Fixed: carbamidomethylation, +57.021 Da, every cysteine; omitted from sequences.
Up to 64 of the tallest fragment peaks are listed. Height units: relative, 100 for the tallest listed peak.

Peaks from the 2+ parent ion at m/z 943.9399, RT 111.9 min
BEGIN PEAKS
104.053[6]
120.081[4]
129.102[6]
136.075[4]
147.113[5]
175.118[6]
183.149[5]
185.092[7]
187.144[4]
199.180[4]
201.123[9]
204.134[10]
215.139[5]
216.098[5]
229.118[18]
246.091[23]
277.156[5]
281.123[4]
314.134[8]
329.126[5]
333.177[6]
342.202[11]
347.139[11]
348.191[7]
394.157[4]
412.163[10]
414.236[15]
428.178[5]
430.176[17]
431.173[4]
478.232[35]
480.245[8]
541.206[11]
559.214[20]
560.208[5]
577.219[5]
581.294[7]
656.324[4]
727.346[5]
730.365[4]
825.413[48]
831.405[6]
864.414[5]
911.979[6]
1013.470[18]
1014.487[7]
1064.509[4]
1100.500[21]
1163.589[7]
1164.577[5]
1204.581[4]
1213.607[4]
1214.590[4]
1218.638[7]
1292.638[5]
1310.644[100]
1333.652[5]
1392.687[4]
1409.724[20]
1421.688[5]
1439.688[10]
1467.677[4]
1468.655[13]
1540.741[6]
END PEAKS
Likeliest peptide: MNTTEPLSGMPFTFEGK (high)
Monoisotopic mass: 1885.8590 Da | Precursor mass error: +3.3 ppm | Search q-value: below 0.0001 | Measured neutral mass: 1885.865 Da | Stretches of unproven order: M1-N2, P6-L7, G9-M10, P11-F12
Fragment ions: {"147.113": "y1", "204.134": "y2", "333.177": "y3", "480.245": "y4", "581.294": "y5", "825.413": "y7", "1013.470": "y9", "1100.500": "y10", "1310.644": "y12", "1439.688": "y13", "1540.741": "y14", "246.091": "b2", "347.139": "b3", "129.102": "y1-H2O", "1292.638": "y12-H2O", "1421.688": "y13-H2O", "329.126": "b3-H2O", "430.176": "b4-H2O", "559.214": "b5-H2O", "560.208": "b5-NH3", "201.123": "internal-LS", "216.098": "internal-NT", "104.053": "imm M", "120.081": "imm F"}

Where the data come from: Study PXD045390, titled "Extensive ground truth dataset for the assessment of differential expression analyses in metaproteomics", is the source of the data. Proteins were cut into peptides with trypsin. The measurements used Orbitrap Exploris 480 as the mass spectrometer and HCD for fragmentation.